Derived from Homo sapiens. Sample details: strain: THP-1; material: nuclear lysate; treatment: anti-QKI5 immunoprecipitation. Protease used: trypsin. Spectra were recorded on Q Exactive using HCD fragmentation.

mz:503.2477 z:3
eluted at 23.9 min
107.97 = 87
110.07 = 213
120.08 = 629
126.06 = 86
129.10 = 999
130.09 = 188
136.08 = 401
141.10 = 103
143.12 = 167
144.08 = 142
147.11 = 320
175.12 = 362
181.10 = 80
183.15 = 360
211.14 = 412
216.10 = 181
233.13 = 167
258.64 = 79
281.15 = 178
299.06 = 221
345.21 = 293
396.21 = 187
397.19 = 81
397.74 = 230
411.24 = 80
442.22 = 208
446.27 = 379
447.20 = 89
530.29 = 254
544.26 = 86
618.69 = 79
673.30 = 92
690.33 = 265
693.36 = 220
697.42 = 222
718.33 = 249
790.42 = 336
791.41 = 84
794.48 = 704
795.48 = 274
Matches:
1. (+57.02)-GGNRFEPYANPTK (60%)
Neutral mass: 1506.721 Da
Assigned peaks: 147.11 is y1 +K; 345.21 is y3 +PT; 530.29 is y5 +AN; 693.36 is y6 +Y; 790.42 is y7 +P; 442.22 is b4; 718.33 is b6 +FE; 129.10 is y1-H2O; 130.09 is y1-NH3; 144.08 is a2; 690.33 is a6; 120.08 is immonium F; 136.08 is immonium Y